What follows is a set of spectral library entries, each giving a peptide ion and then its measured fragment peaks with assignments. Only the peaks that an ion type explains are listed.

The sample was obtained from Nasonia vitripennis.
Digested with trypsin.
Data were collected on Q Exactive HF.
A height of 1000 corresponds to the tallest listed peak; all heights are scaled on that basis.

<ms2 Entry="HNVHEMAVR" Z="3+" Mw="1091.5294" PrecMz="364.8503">
<MZ>84.045 102.055 104.053 110.072 175.119 244.620 252.110 309.143 333.167 345.222 351.176 476.266 605.308</MZ>
<height>211 230 59 1000 295 146 71 72 68 247 98 301 179</height>
<label>"E-H2O immonium" "E immonium" "M immonium" "H immonium" "y_1" "b_4^2" "b_2" "b_5^2" "b_3-H2O" "y_3" "b_3" "y_4" "y_5"</label>
</ms2>
ID confidence: 99%

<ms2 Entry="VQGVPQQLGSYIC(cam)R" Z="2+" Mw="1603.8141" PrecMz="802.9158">
<MZ>136.076 158.092 175.119 186.087 200.140 211.108 226.118 228.134 242.150 268.130 285.155 354.176 356.229 384.224 467.260 602.794 698.333 755.349 868.431 996.495 1124.550 1221.604 1377.695</MZ>
<height>77 32 124 52 29 47 83 359 87 36 586 78 225 104 27 36 30 154 107 120 37 1000 103</height>
<label>"Y immonium" "y_1-NH3" "y_1" "internal QG" "a_2" "b_2-NH3" "internal PQ" "b_2" "internal QL" "b_3-NH3" "b_3" "internal PQQ" "a_4" "b_4" "internal PQQL" "y_10-NH3^2" "y_5" "y_6" "y_7" "y_8" "y_9" "y_10" "y_12"</label>
</ms2>
ID confidence: 99%